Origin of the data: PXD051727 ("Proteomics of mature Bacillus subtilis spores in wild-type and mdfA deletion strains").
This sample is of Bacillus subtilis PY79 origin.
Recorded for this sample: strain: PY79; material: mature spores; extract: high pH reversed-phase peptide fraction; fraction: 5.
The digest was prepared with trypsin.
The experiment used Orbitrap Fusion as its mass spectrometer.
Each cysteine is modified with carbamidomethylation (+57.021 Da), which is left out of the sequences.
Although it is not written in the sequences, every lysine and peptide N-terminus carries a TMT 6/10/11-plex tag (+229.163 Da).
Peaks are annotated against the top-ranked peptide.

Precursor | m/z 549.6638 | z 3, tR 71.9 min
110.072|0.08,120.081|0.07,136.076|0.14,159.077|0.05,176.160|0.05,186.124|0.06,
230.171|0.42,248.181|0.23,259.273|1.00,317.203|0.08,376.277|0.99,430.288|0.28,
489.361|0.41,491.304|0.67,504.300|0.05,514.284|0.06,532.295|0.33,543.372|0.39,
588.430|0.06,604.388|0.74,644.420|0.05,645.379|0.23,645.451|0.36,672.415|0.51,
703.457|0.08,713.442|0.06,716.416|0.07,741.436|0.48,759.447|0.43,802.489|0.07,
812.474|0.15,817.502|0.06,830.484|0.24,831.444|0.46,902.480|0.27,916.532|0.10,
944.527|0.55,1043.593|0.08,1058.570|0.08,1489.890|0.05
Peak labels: y1 = 376.277 | y2 = 491.304 | y3 = 604.388 | y4 = 703.457 | y5 = 817.502 | b1 = 317.203 | b2 = 430.288 | b3 = 543.372 | b4 = 672.415 | b5 = 759.447 | b6 = 830.484 | b7 = 944.527 | b8 = 1043.593 | b5-H2O = 741.436 | b6-H2O = 812.474 | a4 = 644.420 | a6 = 802.489 | a7 = 916.532 | int SA = 159.077 | cleaved tag = 230.171
Putative peptide: SLLESANVLDK, 0.99
Error: +2.4 ppm | Share of listed intensity explained: 61% | Cleavages seen: 10 of 10 | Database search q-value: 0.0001 | From protein: Dihydrolipoyl dehydrogenase (acoL, O34324) | Position in protein: 48-58 | Observed mass: 1645.970 Da | Order taken from the database: none